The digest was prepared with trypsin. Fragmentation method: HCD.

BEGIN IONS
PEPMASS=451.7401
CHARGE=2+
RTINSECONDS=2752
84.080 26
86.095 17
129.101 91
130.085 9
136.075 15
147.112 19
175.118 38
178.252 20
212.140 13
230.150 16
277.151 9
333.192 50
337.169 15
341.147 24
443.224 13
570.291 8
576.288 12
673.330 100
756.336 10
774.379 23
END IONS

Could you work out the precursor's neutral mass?
901.466 Da, where the mass equals 2 times (m/z − 1.00728).

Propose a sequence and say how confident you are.
KTPAGDWK
Confidence: 99%

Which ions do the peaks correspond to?
imm(K-NH3) (84.080) | y(1)-H2O (129.101) | y(1)-NH3 (130.085) | y(1) (147.112) | b(2)-H2O (212.140) | b(2) (230.150) | y(2) (333.192) | y(6)²⁺ (337.169) | int. PAGD (341.147) | precursor-NH3²⁺ (443.224) | b(6) (570.291) | y(6) (673.330) | y(7) (774.379)

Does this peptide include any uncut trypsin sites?
The count is 1, after K1.

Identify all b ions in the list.
b2 and b6.

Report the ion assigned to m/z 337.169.
m/z 337.169 is labelled y(6)²⁺, which refers to the last 6 residues (PAGDWK), charge 2+.

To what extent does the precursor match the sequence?
The theoretical value, m/z 451.7402, yields a relative error of -0.1 ppm.